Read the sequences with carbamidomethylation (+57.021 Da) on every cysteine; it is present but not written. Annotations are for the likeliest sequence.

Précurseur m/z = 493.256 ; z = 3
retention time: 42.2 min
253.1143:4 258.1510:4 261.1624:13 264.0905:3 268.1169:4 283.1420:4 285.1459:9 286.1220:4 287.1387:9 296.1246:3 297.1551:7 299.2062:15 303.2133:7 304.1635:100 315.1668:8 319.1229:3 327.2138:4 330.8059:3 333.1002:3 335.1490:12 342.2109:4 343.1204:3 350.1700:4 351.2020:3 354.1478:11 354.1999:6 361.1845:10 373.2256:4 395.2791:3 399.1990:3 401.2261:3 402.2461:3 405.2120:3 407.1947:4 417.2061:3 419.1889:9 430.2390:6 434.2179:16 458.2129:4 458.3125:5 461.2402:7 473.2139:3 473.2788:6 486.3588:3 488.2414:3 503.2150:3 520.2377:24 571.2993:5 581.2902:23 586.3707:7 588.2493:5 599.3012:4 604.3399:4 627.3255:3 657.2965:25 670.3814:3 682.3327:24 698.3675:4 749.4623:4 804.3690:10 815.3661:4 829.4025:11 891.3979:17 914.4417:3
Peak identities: 304.1635 y2; 657.2965 y5; 520.2377 y4; 891.3979 y7; 261.1624 b2; 804.3690 y6; 287.1387 y2-17; 419.1889 y3; 315.1668 internal GGLS; 405.2120 internal GLSF; 503.2150 y4-17; 473.2139 internal SFHT
Best match: IFVGGLSFHTDER, probability 99%
Elemental formula: C67H100N18O20; Explained intensity: 42%; Bonds covered: 7 of 12; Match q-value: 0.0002

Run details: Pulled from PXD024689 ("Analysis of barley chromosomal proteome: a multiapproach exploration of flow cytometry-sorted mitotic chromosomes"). The sample was obtained from Hordeum vulgare. The study characterises the proteome of barley mitotic metaphase chromosomes purified by flow cytometric sorting, testing several nuclease-assisted protein extraction and peptide fractionation protocols. Enrichment of chromosomal proteins was assessed against the original root-tip homogenate and the chromosome-depleted fraction. Recorded for this sample: strain: Morex. Digestion enzyme: trypsin. Spectra were acquired on maXis.